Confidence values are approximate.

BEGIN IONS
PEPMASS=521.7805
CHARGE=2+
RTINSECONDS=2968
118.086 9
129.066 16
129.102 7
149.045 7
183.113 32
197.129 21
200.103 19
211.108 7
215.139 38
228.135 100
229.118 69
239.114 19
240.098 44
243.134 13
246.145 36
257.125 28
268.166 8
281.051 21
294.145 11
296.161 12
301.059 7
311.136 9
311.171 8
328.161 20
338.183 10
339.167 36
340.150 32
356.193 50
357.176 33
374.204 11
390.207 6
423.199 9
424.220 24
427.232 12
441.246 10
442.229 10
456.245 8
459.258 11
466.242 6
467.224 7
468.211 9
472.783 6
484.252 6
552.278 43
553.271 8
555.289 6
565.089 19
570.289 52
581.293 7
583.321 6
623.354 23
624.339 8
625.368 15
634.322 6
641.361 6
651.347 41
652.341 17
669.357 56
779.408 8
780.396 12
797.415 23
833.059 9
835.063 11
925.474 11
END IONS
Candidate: ELAQQVQQV
Reliability: 99%
Competing matches: none
Mods: none | Molecular formula: C44H75N13O16 | Calculated mass: 1041.5455 Da | Precursor error: +0.9 ppm | Cleavages seen: 6 of 8 | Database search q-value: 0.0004 | Observed mass: 1041.546 Da
Marked peaks: 118.09 is y1+; 200.10 is int(AQ); 215.14 is a2+; 228.14 is y2-H2O+; 229.12 is y2-NH3+; 243.13 is b2+; 246.15 is y2+; 257.13 is int(QQ); 296.16 is b3-H2O+; 328.16 is int(AQQ); 356.19 is y3-H2O+; 357.18 is y3-NH3+; 374.20 is y3+; 424.22 is b4-H2O+; 427.23 is int(AQQV); 441.25 is int(LAQQ); 442.23 is b4+; 456.25 is y4-NH3+; 484.25 is int(QQVQ); 552.28 is b5-H2O+; 570.29 is b5+; 641.36 is a6+; 651.35 is b6-H2O+; 669.36 is b6+; 779.41 is b7-H2O+; 780.40 is b7-NH3+; 797.42 is b7+; 925.47 is b8+

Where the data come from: Species of origin: Homo sapiens. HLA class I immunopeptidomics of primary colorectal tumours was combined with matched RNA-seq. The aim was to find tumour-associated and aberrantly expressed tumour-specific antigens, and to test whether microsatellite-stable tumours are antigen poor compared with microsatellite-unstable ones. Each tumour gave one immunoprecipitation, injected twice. Recorded for this sample: material: primary tumor tissue (colon); clinical group: colorectal adenocarcinoma; extract: HLA class I peptides (W6/32 immunoprecipitation). The samples were not digested with a protease. Spectrometer: Orbitrap Ascend.